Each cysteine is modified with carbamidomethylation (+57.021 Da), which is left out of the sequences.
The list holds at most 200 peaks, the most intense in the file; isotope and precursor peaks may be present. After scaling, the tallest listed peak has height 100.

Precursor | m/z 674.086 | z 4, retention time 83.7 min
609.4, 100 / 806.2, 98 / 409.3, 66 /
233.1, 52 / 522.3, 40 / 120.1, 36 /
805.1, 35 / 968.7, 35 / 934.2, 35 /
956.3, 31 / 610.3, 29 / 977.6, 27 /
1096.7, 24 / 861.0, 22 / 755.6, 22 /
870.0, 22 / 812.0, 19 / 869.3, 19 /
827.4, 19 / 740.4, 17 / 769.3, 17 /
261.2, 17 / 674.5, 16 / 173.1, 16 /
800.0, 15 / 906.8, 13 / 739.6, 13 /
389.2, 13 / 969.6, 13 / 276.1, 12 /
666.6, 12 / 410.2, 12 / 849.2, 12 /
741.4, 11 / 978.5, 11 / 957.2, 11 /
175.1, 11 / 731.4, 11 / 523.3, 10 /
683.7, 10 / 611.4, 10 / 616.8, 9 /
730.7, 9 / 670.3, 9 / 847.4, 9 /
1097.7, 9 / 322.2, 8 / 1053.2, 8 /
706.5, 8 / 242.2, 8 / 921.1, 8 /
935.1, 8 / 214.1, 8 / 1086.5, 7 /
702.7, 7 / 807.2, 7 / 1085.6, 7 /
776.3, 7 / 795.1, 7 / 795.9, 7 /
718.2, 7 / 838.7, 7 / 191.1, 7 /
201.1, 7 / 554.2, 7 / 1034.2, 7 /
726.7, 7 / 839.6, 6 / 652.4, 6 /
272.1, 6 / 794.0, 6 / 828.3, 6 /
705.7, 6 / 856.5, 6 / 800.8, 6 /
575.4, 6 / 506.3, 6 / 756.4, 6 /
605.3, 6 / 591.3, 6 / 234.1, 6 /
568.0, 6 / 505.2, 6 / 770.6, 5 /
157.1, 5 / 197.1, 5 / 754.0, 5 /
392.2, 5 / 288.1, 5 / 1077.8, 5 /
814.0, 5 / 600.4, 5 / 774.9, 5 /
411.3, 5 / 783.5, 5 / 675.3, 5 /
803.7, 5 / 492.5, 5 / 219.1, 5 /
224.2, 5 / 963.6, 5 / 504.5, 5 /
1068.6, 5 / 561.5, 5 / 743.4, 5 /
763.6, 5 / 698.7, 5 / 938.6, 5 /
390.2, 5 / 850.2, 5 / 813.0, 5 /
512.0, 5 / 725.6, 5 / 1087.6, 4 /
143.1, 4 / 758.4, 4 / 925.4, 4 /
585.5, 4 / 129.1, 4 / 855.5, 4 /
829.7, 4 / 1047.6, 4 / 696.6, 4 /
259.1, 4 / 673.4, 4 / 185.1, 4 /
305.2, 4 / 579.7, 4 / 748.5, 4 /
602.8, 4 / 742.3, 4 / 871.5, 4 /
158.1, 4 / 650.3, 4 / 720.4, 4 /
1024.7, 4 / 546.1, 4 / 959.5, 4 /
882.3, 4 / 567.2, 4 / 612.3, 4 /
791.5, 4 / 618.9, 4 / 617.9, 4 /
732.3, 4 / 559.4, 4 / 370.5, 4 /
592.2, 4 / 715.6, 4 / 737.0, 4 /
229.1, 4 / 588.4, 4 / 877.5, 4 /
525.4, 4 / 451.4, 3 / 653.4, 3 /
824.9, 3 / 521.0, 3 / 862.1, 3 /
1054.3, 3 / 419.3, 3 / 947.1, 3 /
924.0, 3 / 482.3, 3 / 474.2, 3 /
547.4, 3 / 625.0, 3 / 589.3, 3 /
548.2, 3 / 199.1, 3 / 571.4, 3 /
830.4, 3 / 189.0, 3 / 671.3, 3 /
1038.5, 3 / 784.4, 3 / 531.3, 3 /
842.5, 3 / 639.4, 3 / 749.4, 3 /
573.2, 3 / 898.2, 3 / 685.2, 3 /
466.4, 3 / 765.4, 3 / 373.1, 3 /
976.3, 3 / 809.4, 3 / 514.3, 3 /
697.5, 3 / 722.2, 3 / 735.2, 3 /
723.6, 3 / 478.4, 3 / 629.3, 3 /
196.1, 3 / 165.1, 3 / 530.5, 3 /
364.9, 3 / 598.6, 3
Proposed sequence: LFQISGHVDRPCVVEESMSISFR
Match confidence: very strong, 99%
Elemental formula: C117H185N33O36S2
Explained intensity: 43%
Cleavages seen: 18 of 22
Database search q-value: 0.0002
Measured neutral mass: 2692.315 Da
Order taken from the database: L1-F2, R10-V13
Ions assigned: 120.1 -> imm. F; 175.1 -> y1; 233.1 -> a2; 261.2 -> b2; 322.2 -> y2; 389.2 -> b3; 390.2 -> b3 isotope; 409.3 -> y3; 410.2 -> y3 isotope; 522.3 -> y4; 523.3 -> y4 isotope; 609.4 -> y5; 610.3 -> y5 isotope; 683.7 -> y17+++; 731.4 -> y19+++; 740.4 -> y6; 755.6 -> b13++; 769.3 -> y20+++; 783.5 -> b7; 784.4 -> b7 isotope; 805.1 -> b14++; 812.0 -> y21+++; 827.4 -> y7; 828.3 -> y7 isotope; 849.2 -> y14++; 869.3 -> b15++; 906.8 -> y15++; 934.2 -> b16++; 956.3 -> y16++ or y8; 968.7 -> b17-H2O++; 977.6 -> b17++; 1053.2 -> y18++; 1096.7 -> y19++

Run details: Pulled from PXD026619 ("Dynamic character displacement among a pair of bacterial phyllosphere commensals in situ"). Organisms in this study: Rhizobium sp. Leaf68 and Sphingomonas sp. Leaf257. Protease used: trypsin. Spectra were recorded on Orbitrap Fusion using HCD fragmentation. MS2 resolution: low (0.5 m/z tolerance).